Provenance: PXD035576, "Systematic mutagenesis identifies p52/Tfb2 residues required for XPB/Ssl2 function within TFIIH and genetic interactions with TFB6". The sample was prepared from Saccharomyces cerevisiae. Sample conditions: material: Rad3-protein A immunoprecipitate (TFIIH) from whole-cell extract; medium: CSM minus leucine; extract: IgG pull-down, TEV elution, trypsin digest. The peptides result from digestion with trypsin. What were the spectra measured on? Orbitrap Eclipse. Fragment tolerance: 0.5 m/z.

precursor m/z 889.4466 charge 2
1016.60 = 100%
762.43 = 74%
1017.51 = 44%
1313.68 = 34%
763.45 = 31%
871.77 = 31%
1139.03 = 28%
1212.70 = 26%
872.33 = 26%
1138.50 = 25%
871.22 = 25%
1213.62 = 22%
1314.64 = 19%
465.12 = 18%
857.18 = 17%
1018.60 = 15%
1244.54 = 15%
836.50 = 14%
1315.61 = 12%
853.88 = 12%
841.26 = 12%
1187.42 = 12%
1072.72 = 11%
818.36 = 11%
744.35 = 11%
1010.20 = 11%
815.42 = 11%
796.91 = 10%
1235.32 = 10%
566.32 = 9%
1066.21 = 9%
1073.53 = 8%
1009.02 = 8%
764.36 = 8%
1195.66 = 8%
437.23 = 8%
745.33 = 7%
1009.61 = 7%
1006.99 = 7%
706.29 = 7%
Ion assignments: 437.23 a4, 465.12 b4, 566.32 b5, 706.29 y7, 744.35 b7-H2O, 762.43 b7, 763.45 b7 iso1, 1016.60 y11, 1017.51 y11 iso1, 1072.72 b11, 1073.53 b11 iso1, 1195.66 y13-NH3, 1212.70 y13, 1213.62 y13 iso1, 1313.68 y14, 1314.64 y14 iso1
Peptide: TSYITPVPGGVGPMTVAM
P(correct): 60%
Also possible: none in contention
Precursor neutral mass: 1776.879 Da